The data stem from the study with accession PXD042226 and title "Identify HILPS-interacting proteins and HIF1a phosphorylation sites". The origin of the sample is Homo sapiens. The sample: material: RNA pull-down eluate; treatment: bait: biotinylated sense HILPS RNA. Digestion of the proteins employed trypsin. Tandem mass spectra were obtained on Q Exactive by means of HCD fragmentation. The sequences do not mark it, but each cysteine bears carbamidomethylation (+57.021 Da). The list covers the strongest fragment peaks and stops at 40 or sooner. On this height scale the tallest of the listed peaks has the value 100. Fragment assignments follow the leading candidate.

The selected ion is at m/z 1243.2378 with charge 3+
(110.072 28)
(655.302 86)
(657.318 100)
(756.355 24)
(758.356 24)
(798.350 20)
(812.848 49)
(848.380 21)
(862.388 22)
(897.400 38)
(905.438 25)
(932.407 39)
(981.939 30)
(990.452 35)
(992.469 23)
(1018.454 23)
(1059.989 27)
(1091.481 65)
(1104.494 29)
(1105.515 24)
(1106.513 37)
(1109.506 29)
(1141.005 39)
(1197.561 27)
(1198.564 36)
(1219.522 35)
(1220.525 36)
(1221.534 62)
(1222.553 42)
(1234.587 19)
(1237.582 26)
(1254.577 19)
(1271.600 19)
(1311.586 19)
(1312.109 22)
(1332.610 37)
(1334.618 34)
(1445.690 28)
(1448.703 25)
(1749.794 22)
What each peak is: {"y5": 657.318, "y6": 758.356, "y7": 905.438, "y8": 992.469, "y9": 1106.513, "y10": 1221.534, "y11": 1334.618, "b9": 1018.454, "b16(2+)": 897.400, "b18(2+)": 990.452, "b20(2+)": 1091.481, "b21(2+)": 1141.005, "b22(2+)": 1197.561, "b24(2+)": 1311.586, "b11-H2O": 1220.525, "b17-NH3(2+)": 932.407, "b18-NH3(2+)": 981.939, "precursor-NH3(3+)": 1237.582, "H immonium": 110.072}
Potential peptides:
1. MSFSSNLNHYGM[Oxidation]THVASVSDVLLDNSFTPPCQR, highly likely, 85%
2. anything else, less likely, 15%
Mods: oxidation on M12
Chemical formula: C159H243N45O53S3
Share of listed intensity explained: 53%
Backbone bonds with an ion: 12 of 32
Order not fixed by the main ion series: M1-H9, Y10-A16, S17-V18, S19-D20, P29-R33